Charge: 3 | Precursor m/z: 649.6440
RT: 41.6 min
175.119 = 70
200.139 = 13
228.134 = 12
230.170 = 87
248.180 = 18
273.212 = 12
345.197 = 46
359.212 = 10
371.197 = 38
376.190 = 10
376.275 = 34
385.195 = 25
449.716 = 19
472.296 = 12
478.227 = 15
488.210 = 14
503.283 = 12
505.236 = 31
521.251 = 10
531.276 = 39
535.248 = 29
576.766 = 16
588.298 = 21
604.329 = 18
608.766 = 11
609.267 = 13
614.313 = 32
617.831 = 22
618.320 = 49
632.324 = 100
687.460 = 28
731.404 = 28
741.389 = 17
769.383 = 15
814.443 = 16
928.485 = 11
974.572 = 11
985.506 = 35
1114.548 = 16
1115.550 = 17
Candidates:
#1 (tmt)-DWTHEGNM(ox)IINTDR [0.99]
Molecular formula: C79[13C]4H128N23[15N]O28S
Precursor mass error: -2.7 ppm
Matched intensity: 78%
Cleavages seen: 11 of 13
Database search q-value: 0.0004
Taxon: Drosophila melanogaster
Order not fixed by the main ion series: N11-D13
Assignments:
b3	632.324
tag ion	230.170
y1	175.119
y5	618.320
b1	345.197
b2	531.276
y9-CH4SO	985.506
b3-H2O	614.313
y4	505.236
b7++	535.248
y6	731.404
b4++	385.195
b5++	449.716
a3	604.329
a4	741.389
y10-CH4SO 13C	1115.550
y7-CH4SO	814.443
y10-CH4SO	1114.548
b6++	478.227
b4	769.383
y4-NH3	488.210
internal IN-CO	200.139
b8++ 13C	609.267
internal IN	228.134
a2	503.283
y8-CH4SO	928.485
b8++	608.766
b4-H2O++	376.190

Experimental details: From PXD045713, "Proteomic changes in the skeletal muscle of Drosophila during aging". The sample is from Drosophila melanogaster. Sample conditions: run type: fraction series; strain: w1118; material: thorax (skeletal muscle), male; mixed conditions: age 1 week and 8 weeks; fraction: 11. Digestion of the proteins employed trypsin. Instrument = Orbitrap Fusion; fragmentation = HCD.